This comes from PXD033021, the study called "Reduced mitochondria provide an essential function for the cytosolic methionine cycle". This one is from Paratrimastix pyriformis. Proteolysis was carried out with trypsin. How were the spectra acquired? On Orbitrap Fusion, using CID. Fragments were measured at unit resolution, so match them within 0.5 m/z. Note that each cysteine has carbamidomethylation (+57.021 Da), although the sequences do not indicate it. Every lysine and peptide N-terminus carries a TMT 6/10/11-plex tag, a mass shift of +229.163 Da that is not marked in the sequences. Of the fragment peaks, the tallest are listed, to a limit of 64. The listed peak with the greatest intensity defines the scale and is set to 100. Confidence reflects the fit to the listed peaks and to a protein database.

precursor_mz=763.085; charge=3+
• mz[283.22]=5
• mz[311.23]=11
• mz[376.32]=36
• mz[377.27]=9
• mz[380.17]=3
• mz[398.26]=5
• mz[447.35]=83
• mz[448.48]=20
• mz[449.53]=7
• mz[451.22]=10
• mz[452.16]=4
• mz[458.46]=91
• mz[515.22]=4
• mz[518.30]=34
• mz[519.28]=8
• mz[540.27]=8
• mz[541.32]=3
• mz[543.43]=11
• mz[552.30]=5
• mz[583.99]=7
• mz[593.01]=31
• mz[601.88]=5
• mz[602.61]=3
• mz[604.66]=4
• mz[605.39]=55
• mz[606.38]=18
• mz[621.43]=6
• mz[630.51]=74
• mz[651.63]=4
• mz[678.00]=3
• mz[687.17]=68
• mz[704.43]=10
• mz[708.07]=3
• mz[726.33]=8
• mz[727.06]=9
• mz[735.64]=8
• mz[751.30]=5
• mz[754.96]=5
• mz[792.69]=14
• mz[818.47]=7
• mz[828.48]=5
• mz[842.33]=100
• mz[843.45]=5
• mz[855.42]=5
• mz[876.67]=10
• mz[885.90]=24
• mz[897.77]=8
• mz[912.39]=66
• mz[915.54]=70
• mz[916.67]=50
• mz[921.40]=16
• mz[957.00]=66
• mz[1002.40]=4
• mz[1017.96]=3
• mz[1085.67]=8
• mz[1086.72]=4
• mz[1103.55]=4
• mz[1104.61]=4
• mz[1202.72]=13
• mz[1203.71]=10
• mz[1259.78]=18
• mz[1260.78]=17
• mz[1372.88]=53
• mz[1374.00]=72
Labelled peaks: y1 376.32, y1 isotope 377.27, y2 447.35, y2 isotope 448.48, y8^2+ 458.46, y3 518.30, y3 isotope 519.28, y10^2+ 543.43, y11-H2O^2+ 583.99, y11^2+ 593.01, y4 605.39, y4 isotope 606.38, b9-H2O^2+ 621.43, b9^2+ 630.51, b10-H2O^2+ 678.00, b10^2+ 687.17, y5 704.43, y13-H2O^2+ 708.07, b4 726.33, b11^2+ 735.64, b12-H2O^2+ 754.96, b13^2+ 792.69, y7 818.47, b14^2+ 842.33, b5 855.42, b15-H2O^2+ 876.67, b15^2+ 885.90, y16^2+ 912.39, y8 915.54, y8 isotope 916.67, b16^2+ 921.40, b6 1002.40, y10 1085.67, y10 isotope 1086.72, b7 1103.55, b8 1202.72, b8 isotope 1203.71, b9 1259.78, b9 isotope 1260.78, b10 1372.88
Leading candidate: SFFN(deam)EFTVGLPGGVSAAK
Match confidence: good, 95%
Formula: C101[13C]8H165N21[15N]2O30; Share of listed intensity explained: 81%; Bonds covered: 14 of 17; Measured neutral mass: 2286.233 Da